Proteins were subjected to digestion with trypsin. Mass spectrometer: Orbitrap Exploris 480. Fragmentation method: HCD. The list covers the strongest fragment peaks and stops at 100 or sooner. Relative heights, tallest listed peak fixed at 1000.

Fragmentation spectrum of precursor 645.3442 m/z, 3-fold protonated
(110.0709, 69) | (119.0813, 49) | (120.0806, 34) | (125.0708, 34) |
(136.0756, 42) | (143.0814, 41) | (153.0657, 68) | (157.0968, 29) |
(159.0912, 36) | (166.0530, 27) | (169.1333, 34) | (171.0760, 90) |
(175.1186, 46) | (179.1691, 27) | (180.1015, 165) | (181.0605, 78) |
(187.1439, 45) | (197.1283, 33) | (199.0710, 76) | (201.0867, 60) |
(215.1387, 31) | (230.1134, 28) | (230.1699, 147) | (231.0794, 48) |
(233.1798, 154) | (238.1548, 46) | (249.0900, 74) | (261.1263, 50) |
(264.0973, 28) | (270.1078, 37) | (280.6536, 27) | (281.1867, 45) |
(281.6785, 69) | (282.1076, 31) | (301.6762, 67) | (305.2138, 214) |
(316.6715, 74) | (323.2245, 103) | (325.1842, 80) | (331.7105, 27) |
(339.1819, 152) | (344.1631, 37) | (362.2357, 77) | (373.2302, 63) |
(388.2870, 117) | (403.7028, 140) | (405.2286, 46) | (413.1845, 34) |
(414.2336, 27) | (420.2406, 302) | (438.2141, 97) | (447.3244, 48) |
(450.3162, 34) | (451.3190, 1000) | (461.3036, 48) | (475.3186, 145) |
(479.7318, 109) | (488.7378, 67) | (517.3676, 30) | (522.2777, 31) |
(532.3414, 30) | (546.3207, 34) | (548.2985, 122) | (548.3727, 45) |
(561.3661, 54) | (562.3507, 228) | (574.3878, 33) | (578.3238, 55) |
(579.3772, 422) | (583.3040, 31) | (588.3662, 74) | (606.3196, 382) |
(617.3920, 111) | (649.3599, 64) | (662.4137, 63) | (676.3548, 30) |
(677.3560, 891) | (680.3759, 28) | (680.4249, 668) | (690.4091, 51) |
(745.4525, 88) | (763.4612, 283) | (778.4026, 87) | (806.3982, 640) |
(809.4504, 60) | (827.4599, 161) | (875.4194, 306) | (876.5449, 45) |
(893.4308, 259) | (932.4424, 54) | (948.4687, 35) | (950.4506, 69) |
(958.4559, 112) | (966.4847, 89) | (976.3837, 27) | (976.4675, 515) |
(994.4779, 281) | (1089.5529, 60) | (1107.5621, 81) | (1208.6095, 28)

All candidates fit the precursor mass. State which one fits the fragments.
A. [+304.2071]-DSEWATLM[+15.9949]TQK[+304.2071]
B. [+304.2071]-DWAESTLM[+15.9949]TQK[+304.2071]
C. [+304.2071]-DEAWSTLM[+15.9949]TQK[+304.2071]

B, which is [+304.2071]-DWAESTLM[+15.9949]TQK[+304.2071].

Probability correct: 99%
Labelled peaks: {"y1": 451.3190, "y2": 579.3772, "y3": 680.4249, "y4": 827.4599, "y4^2": 414.2336, "b1": 420.2406, "b2": 606.3196, "b3": 677.3560, "b4": 806.3982, "b5": 893.4308, "b6": 994.4779, "b7": 1107.5621, "y2-H2O": 561.3661, "y2-NH3": 562.3507, "y2-NH3^2": 281.6785, "y3-H2O": 662.4137, "y3-H2O^2": 331.7105, "y4-CH4SO": 763.4612, "y4-H2O": 809.4504, "y4-H2O^2": 405.2286, "y5-CH4SO": 876.5449, "b5-H2O": 875.4194, "b6-H2O": 976.4675, "b7-H2O": 1089.5529, "a2": 578.3238, "a3": 649.3599, "a4": 778.4026, "a6": 966.4847, "internal-TL-CO": 187.1439, "internal-TL-H2O": 197.1283, "internal-AE": 201.0867, "internal-TL": 215.1387, "internal-TQ": 230.1134, "internal-M[+15.9949]T-H2O": 231.0794, "internal-M[+15.9949]T": 249.0900, "internal-LM[+15.9949]": 261.1263, "immonium W": 159.0912, "whole tag": 305.2138}